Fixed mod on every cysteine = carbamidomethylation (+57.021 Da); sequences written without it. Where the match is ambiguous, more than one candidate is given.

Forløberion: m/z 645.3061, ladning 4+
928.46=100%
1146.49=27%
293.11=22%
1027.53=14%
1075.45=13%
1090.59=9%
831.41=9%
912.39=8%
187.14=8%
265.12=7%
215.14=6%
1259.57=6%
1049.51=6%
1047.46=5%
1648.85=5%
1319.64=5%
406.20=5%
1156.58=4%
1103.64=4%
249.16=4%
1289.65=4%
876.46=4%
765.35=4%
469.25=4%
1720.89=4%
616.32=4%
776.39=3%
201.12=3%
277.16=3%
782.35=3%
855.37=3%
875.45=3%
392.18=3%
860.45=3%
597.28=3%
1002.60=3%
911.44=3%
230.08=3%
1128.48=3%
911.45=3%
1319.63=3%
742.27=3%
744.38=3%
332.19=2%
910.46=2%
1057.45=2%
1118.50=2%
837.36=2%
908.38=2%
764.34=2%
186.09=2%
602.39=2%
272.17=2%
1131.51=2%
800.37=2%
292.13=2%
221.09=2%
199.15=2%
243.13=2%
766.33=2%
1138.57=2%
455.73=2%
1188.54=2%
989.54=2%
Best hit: AGEDMHTIGYAIYEVPSQFHGQK
Certainty: 99%
PTMs: none
Monoisotopic mass: 2577.1958 Da
Bonds covered: 13 of 22
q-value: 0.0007
Precursor neutral mass: 2577.195 Da
Order not shown by the fragments: A1-I8, G21-K23
What each peak is:
- int. GQ, 186.09
- int. TI-CO, 187.14
- int. TI, 215.14
- int. GY, 221.09
- int. IY-CO, 249.16
- int. YE-CO, 265.12
- int. IY, 277.16
- int. GYA, 292.13
- int. YE, 293.11
- y3+, 332.19
- int. YEV, 392.18
- int. IYE, 406.20
- y8-H2O++, 455.73
- y4+, 469.25
- int. PSQFH, 597.28
- y5+, 616.32
- y6+, 744.38
- y7+, 831.41
- b8-H2O+, 837.36
- b8+, 855.37
- y8-H2O+, 910.46
- y8-NH3+, 911.44
- y8-H2O+ isotope, 911.45
- b9+, 912.39
- y8+, 928.46
- y9+, 1027.53
- a10+, 1047.46
- b10-H2O+, 1057.45
- b10+, 1075.45
- a11+, 1118.50
- b11-H2O+, 1128.48
- y10-H2O+, 1138.57
- b11+, 1146.49
- y10+, 1156.58
- b12+, 1259.57
- y11+, 1319.64

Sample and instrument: The sample comes from Danio rerio. The sample: material: regenerating mandible tissue. Digested with trypsin. Spectrometer: Q Exactive HF. Fragment m/z values are singly charged equivalents where a charge could be assigned, and as recorded otherwise.